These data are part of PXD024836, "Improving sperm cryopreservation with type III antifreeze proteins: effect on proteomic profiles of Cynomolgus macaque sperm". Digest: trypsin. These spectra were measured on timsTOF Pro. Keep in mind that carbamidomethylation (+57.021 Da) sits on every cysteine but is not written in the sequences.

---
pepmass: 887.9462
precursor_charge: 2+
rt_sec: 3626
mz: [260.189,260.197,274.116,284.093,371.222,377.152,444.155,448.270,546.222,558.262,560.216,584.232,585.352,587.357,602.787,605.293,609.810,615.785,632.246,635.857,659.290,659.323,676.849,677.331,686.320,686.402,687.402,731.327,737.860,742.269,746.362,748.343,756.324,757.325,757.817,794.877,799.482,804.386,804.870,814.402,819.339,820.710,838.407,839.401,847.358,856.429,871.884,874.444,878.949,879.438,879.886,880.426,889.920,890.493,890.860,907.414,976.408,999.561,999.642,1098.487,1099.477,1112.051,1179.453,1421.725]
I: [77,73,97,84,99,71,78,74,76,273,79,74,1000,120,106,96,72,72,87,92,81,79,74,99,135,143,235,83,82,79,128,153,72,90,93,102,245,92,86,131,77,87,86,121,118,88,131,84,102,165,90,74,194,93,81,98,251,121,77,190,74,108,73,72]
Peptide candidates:
  VALCNW[+31.9898]AELTPEVLK (90%)
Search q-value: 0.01
Residues whose order the peaks leave open: A2-L3, C4-N5, P11-V13, L14-K15
Fragment matches: y2 260.197, b5 558.262, y5 585.352, y6 686.402, y12++ 746.362, y7 799.482, y14++ 838.407, b7 847.358, precursor-H2O++ 878.949, precursor-NH3++ 879.438, b8 976.408, y9 999.561